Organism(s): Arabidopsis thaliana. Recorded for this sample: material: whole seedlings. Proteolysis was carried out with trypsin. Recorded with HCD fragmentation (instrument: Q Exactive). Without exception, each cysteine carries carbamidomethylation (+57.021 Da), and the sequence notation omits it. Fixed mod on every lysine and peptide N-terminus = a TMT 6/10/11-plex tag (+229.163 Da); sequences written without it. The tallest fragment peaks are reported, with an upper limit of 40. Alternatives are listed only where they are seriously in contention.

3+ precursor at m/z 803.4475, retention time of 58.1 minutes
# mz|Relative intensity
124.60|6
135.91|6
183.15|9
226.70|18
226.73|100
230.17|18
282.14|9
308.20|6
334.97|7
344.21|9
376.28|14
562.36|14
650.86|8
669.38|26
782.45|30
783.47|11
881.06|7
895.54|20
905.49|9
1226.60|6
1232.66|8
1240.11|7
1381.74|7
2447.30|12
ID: NPLDLLPPSPMVLDDWK
Confidence: 99%
Runners-up: nothing close
Modified residues: only the fixed ones
Monoisotopic mass: 2407.3227 Da
Mass error: -0.8 ppm
Bonds covered: 8 of 16
Observed mass: 2407.321 Da
Stretches of unproven order: P2-D4, P7-S9, P10-V12, L13-D15
Peak assignments:
230.17  cleaved tag
282.14  int PPS
308.20  int LPP
344.21  b(1)
376.28  y(1)
562.36  y(2)
669.38  b(4)
782.45  b(5)
783.47  b(5) isotope
895.54  b(6)
905.49  y(5)
1232.66  y(8)